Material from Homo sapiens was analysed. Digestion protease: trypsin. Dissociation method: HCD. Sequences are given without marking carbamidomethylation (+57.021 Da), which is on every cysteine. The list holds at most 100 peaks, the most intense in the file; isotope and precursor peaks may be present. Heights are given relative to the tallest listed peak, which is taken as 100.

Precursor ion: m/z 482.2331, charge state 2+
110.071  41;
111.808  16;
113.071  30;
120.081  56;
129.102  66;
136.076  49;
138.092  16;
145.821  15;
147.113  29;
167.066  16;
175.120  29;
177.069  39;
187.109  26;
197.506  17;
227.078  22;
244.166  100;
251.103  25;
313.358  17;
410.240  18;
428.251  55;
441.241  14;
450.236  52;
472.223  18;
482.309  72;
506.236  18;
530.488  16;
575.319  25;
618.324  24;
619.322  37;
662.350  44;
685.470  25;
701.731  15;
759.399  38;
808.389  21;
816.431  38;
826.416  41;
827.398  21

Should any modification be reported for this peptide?
The answer is yes: oxidation on M1.

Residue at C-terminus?
That is lysine (K).

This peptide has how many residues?
9 residues long.

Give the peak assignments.
Imm-F (120.081); y(1)-18 (129.102); y(1) (147.113); a(2) (177.069); y(2) (244.166); y(4)-18 (410.240); y(4) (428.251); precursor-64^2 (450.236); b(5)-64 (472.223); y(5) (575.319); y(6) (662.350); y(7) (759.399); y(8) (816.431)

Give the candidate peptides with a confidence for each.
M(ox)GPSFPSPK, near certain, 99%

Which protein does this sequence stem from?
Nectin-2 (NECTIN2, Q92692), residues 89 to 97.